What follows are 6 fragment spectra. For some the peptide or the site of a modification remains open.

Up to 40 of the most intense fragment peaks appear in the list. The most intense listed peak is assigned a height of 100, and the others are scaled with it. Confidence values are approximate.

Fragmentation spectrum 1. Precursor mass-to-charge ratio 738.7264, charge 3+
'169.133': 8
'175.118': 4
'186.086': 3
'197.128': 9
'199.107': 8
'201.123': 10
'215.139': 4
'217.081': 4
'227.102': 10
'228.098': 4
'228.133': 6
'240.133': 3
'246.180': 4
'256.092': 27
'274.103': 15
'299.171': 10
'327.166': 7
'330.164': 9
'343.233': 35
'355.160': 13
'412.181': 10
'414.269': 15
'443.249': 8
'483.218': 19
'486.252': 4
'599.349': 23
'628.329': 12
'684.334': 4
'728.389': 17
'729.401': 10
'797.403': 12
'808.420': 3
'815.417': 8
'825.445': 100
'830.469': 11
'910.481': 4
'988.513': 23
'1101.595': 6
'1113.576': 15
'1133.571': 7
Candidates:
1. [+42.0106]-GTVLC[+57.0215]ELINALYPEGQAPVK, fairly confident, 90%
Formula: C99H160N24O31S
Taxon: Homo sapiens
Stretches of unproven order: G1-A10, G15-Q16, V19-K20
Annotation:
169.133: internal-PV-CO
186.086: internal-NA
197.128: internal-PV
199.107: internal-PE-CO
201.123: internal-TV
227.102: internal-PE
228.133: internal-IN
246.180: y2
299.171: internal-INA
343.233: y3
412.181: internal-PEGQ
414.269: y4
483.218: internal-PEGQA
599.349: y6
728.389: y7
808.420: y8-NH3
825.445: y8
910.481: b8-H2O
988.513: y9
1101.595: y10

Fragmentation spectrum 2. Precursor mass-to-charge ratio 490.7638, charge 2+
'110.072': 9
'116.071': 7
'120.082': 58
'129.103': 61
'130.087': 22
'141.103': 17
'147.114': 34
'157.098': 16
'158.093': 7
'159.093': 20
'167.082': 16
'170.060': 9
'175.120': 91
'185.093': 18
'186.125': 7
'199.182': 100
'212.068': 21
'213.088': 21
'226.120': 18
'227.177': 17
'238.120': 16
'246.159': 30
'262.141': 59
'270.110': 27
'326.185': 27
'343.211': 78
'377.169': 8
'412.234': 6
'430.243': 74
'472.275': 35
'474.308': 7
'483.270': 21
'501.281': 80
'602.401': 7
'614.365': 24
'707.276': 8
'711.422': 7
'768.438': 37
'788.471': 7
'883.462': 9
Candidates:
1. PDGPLASPAR, confident, 99%
Formula: C42H69N13O14
Taxon: Homo sapiens
Stretches of unproven order: none
Annotation:
158.093: y1-NH3
175.120: y1
185.093: a2
213.088: b2
246.159: y2
270.110: b3
326.185: y3-NH3
343.211: y3
412.234: y4-H2O
430.243: y4
483.270: y5-H2O
501.281: y5
614.365: y6
711.422: y7
768.438: y8
883.462: y9

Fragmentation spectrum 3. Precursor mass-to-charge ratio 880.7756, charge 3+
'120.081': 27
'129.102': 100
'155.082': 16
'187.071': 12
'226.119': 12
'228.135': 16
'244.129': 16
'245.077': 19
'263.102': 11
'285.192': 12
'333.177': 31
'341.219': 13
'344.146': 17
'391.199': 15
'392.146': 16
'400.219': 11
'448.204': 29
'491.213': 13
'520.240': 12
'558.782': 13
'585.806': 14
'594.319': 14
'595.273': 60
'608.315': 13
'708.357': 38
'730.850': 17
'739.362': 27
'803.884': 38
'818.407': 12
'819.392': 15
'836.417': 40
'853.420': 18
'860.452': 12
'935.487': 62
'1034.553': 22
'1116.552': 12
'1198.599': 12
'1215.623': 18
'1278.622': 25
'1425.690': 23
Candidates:
1. [+43.0058]-KIDASKSVDEVFDEVVQIFDKEG, confident, 99%
Formula: C116H182N28O42
Taxon: Homo sapiens
Stretches of unproven order: K1-I2, A4-E10, K21-G23
Annotation:
120.081: imm(F)
187.071: y2-H2O
228.135: internal-VQ
244.129: internal-DK
245.077: internal-DE
263.102: internal-FD
285.192: b2
333.177: y3
341.219: internal-VQI
344.146: internal-VDE
391.199: internal-FDK
392.146: internal-FDE
400.219: b3
448.204: y4
491.213: internal-DEVF
520.240: internal-FDKE
558.782: b10++
595.273: y5
608.315: b11++
708.357: y6
730.850: b13-NH3++
739.362: b13++
803.884: b14++
818.407: y7-H2O
819.392: y7-NH3
836.417: y7
853.420: b15++
935.487: y8
1034.553: y9
1116.552: b10
1198.599: b11-NH3
1215.623: b11
1278.622: y11
1425.690: y12

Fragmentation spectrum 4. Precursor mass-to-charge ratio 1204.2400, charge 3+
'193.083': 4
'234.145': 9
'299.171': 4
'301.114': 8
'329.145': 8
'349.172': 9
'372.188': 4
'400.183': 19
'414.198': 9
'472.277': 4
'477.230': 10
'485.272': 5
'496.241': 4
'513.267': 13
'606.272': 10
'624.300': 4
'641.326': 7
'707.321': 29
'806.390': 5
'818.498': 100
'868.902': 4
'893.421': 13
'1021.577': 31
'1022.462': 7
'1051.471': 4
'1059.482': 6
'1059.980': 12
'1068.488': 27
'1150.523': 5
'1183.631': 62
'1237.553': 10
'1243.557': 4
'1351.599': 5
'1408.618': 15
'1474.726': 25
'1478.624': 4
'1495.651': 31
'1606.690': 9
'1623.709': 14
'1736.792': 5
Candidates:
1. [+42.0106]-FYPREAKVQWKVDNALQSGNSQESVTEQDSK, fairly confident, 90%
Formula: C156H240N44O55
Stretches of unproven order: F1-A6, K7-K11, V12-A15, S24-V25, S30-K31
Annotation:
234.145: y2
299.171: internal-NAL
301.114: internal-DNA
329.145: internal-VDN
349.172: y3
400.183: internal-VDNA
414.198: internal-DNAL
477.230: y4
606.272: y5
707.321: y6
806.390: b6
868.902: y16++
893.421: y8
1022.462: y9
1059.482: y20-H2O++
1059.980: y20-NH3++
1068.488: y20++
1150.523: y10
1237.553: y11
1351.599: y12
1408.618: y13
1478.624: y14-NH3
1495.651: y14
1606.690: y15-NH3
1623.709: y15
1736.792: y16

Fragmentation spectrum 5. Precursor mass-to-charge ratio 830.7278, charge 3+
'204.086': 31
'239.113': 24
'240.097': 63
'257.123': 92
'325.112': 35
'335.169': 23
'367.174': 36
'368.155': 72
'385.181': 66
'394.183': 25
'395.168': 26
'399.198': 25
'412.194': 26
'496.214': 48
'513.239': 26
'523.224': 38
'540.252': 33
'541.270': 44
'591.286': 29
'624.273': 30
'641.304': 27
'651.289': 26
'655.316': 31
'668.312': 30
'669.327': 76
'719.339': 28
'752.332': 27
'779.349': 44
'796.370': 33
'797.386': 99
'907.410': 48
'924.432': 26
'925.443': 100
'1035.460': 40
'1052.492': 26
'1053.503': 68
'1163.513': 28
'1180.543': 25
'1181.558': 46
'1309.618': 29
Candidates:
1. [+42.0106]-NKQQQQQQQQQQQQQQHSAV, tentative, 50%
2. NK[+42.0106]QQQQQQQQQQQQQQHSAV, doubtful, 35%
Taxon: Homo sapiens
Annotation, taking the likeliest candidate:
335.169: b5++
385.181: internal-QQQ
394.183: internal-QQH
399.198: b6++
513.239: internal-QQQQ
541.270: b4
591.286: b9++
655.316: b10++
669.327: b5
719.339: b11++
797.386: b6
925.443: b7
1053.503: b8
1181.558: b9
1309.618: b10

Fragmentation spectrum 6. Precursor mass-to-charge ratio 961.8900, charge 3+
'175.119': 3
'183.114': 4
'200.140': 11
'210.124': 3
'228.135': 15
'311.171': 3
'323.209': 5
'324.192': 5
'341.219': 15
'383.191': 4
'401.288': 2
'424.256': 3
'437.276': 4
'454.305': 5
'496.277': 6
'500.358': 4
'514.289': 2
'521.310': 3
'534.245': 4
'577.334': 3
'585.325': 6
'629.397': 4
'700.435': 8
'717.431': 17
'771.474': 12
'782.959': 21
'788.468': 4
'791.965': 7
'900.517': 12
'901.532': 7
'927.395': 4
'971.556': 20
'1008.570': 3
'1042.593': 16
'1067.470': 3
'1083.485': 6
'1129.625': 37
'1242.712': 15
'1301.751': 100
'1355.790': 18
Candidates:
1. [+42.0106]-LGITESFQVKRQVLLSAAEAAEVILR, fairly confident, 85%
2. LGITESFQVK[+42.0106]RQVLLSAAEAAEVILR, doubtful, 15%
Formula: C129H219N35O39
Taxon: Homo sapiens
Stretches of unproven order: L1-R11, Q12-V13
Annotation, taking the likeliest candidate:
175.119: y1
200.140: internal-QV-CO
228.135: internal-QV
341.219: internal-QVL
401.288: y3
454.305: internal-QVLL
500.358: y4
629.397: y5
700.435: y6
771.474: y7
782.959: y15-H2O++
791.965: y15++
900.517: y8
971.556: y9
1042.593: y10
1129.625: y11
1242.712: y12
1355.790: y13

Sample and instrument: The sample derives from Homo sapiens. Fragmented by HCD.